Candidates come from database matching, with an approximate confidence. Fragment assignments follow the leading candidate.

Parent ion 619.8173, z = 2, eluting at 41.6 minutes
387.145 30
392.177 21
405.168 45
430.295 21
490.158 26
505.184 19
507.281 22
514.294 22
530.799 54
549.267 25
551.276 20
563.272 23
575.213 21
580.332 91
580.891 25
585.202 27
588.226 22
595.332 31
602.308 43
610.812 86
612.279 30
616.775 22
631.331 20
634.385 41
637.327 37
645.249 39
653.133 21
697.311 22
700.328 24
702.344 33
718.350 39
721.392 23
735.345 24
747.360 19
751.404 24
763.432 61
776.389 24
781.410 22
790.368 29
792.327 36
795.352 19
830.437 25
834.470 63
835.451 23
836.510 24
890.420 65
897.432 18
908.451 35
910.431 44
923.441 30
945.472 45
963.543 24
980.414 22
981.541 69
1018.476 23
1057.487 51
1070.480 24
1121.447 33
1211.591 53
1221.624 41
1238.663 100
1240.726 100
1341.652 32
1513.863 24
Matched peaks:
ion	m/z
y(4)	430.295
y(6)	634.385
y(7)	763.432
y(8)	834.470
y(9)	981.541
b(3)	405.168
b(8)	908.451
y(9)-H2O	963.543
b(5)-NH3	588.226
b(6)-NH3	645.249
b(7)-NH3	792.327
b(8)-H2O	890.420
b(9)-H2O	1018.476
parent-H2O++	610.812
Leading candidate: QEFAEGFVKAL
Probability correct: 0.99
Monoisotopic mass: 1237.6343 Da
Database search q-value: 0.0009
Protein: Transcription factor JunD (JUND, P17535)
Protein positions: 134-144
Protein's organism: Homo sapiens
Observed mass: 1237.620 Da

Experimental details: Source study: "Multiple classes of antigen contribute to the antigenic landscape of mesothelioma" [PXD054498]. Sample organism: Homo sapiens. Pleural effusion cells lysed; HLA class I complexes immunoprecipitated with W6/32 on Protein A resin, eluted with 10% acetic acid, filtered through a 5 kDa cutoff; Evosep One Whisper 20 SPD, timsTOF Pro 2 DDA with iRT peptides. The sample: material: pleural effusion cells; clinical group: epithelioid malignant pleural mesothelioma; extract: HLA class I peptides (W6/32 immunoprecipitation). Data were acquired on peptides that had not been treated with a protease. Instrument = Bruker Daltonics timsTOF series.